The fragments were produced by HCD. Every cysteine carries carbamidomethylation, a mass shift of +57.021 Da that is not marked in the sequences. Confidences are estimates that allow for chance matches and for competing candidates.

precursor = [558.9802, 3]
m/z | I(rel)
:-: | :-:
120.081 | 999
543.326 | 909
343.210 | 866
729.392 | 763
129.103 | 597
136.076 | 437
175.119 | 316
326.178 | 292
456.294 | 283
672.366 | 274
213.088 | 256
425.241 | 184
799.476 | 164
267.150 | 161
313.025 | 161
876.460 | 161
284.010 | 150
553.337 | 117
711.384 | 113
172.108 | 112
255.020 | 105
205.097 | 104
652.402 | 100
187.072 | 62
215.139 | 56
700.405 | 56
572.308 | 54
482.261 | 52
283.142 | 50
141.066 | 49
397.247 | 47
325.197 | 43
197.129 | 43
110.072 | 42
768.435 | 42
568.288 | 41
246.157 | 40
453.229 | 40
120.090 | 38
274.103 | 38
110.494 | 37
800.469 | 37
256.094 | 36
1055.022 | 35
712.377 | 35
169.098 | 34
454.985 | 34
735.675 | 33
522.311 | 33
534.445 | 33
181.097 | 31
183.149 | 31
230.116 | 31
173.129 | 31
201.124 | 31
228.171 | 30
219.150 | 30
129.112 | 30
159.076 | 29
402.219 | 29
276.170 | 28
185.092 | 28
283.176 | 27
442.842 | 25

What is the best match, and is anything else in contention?
VKPDIVFFGESLPAR [near certain]

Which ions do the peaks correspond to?
* 120.081 = imm F
* 543.326 = y_5
* 343.210 = y_3
* 729.392 = y_7
* 175.119 = y_1
* 456.294 = y_4
* 672.366 = y_6
* 213.088 = int. PD
* 425.241 = int. PDIV
* 799.476 = b_7
* 876.460 = y_8
* 553.337 = b_5
* 711.384 = y_7-H2O
* 172.108 = y_3^2+
* 205.097 = int. FG
* 652.402 = b_6
* 187.072 = int. GE
* 572.308 = int. PDIVF
* 325.197 = y_3-H2O
* 246.157 = y_2
* 274.103 = int. GES
* 256.094 = int. GES-H2O
* 169.098 = int. PA
* 173.129 = int. SL-CO
* 201.124 = int. SL
* 228.171 = b_2
* 159.076 = int. GE-CO
* 185.092 = int. PD-CO

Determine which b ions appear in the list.
b2, b5, b6 and b7.

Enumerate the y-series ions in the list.
y1, y2, y3, y4, y5, y6, y7 and y8.